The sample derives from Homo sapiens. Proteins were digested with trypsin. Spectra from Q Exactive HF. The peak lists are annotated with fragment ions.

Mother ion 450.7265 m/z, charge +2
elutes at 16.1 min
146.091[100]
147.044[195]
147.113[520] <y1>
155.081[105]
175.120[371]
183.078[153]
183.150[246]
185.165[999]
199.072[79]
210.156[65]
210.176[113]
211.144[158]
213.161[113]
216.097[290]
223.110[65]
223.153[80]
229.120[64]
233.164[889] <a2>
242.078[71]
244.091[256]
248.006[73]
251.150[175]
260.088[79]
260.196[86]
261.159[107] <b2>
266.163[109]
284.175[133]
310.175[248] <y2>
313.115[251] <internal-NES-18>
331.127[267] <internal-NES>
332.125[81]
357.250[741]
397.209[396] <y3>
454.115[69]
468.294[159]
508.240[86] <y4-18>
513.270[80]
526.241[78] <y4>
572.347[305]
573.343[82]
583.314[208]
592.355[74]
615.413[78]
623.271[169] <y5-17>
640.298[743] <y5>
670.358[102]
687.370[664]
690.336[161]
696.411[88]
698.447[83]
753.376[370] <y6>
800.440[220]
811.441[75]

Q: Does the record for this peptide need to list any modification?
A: Negative.

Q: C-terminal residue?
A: K, lysine.

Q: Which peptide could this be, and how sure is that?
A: FLNESYK
Probability correct: 0.99
Other candidates: none found

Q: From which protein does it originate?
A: Prostatic acid phosphatase (ACP3, P15309), residues 92 to 98.